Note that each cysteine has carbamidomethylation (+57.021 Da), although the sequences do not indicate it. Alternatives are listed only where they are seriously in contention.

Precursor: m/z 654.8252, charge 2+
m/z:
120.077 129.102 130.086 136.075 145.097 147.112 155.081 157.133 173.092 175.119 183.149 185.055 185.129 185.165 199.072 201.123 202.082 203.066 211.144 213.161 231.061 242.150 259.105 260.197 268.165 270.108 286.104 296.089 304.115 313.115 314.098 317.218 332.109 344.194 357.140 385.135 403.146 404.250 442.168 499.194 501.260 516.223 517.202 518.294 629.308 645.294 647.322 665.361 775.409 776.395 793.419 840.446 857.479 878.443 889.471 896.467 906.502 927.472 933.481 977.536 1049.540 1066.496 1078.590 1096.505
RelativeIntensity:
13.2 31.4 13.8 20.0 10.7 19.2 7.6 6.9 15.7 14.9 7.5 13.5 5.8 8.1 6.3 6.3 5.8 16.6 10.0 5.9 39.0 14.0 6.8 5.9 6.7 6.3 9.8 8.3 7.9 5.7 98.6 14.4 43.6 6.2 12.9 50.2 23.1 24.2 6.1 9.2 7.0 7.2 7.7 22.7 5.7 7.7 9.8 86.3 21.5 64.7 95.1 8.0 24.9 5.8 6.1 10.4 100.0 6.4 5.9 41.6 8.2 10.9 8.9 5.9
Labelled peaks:
147.112,y1+ +K
260.197,y2+ +I
317.218,y3+ +G
404.250,y4+ +S
518.294,y5+ +N
665.361,y6+ +F
793.419,y7+ +Q
906.502,y8+ +L
977.536,y9+ +A
1078.590,y10+ +T
231.061,b2+ +DD
332.109,b3+ +T
403.146,b4+ +A
129.102,y1-H2O+
130.086,y1-NH3+
775.409,y7-H2O+
776.395,y7-NH3+
889.471,y8-NH3+
314.098,b3-H2O+
385.135,b4-H2O+
203.066,a2+
304.115,a3+
145.097,int(TA-CO)
155.081,int(TA-H2O)
157.133,int(AL-CO)
173.092,int(TA)
185.129,int(AL)
202.082,int(NS)
242.150,int(LQ)
259.105,int(NSG)
Candidate peptides:
1) DDTALQFNSGIK (prob. 99%)
Mods: none | Elemental formula: C56H89N15O21 | Monoisotopic mass: 1307.6357 Da | Mass error: +0.1 ppm | Matched intensity: 75% | Cleavages seen: 10 of 11 | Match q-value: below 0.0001 | Order not shown by the fragments: none

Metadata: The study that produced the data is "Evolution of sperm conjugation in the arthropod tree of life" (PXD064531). Recorded for this sample: organism: Cuerna striata; material: spermatostyles (pooled from several males); extract: SDS-PAGE gel slice, in-gel tryptic digest; fraction: gel slice 2. Proteins were proteolysed with trypsin. Analysis was carried out on Orbitrap Fusion Lumos.